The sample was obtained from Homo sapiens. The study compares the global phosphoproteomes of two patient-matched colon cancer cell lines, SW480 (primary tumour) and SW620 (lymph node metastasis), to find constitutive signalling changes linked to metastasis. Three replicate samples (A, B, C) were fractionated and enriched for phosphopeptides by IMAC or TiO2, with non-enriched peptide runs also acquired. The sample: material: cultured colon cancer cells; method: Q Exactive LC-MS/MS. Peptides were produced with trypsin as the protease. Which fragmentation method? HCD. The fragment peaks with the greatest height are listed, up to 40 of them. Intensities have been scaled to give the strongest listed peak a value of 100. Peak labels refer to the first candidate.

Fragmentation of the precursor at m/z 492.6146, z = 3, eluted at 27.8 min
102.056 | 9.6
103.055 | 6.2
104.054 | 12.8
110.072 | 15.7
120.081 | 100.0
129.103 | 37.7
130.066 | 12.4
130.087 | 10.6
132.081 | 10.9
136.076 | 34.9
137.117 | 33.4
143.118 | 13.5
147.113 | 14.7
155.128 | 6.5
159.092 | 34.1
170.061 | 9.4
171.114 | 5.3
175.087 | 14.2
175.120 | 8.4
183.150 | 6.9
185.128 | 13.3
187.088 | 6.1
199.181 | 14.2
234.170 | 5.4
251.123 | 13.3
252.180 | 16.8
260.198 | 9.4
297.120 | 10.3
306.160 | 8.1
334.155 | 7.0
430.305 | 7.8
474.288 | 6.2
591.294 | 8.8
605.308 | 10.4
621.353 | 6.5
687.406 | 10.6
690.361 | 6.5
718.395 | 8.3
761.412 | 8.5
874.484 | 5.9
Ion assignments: 147.11 y1 | 260.20 y2 | 430.31 y4 | 687.41 y6 | 334.16 b2 | 591.29 b4 | 690.36 b5 | 129.10 y1-H2O | 130.09 y1-NH3 | 306.16 a2 | 102.06 imm(E) | 120.08 imm(F) | 159.09 imm(W)
Assignment: FWKEVVEQGLLK, 99%
Modified residues: none; Elemental formula: C71H110N16O18; Calculated monoisotopic mass: 1474.8184 Da; Precursor error: +2.4 ppm; Bond coverage: 7 of 11; Protein match: Myb-binding protein 1A (MYBBP1A, Q9BQG0); Protein positions: 284-295; Taxon: Homo sapiens; Neutral mass: 1474.822 Da; Order taken from the database: F1-W2, K3-E4, E7-Q8, G9-L10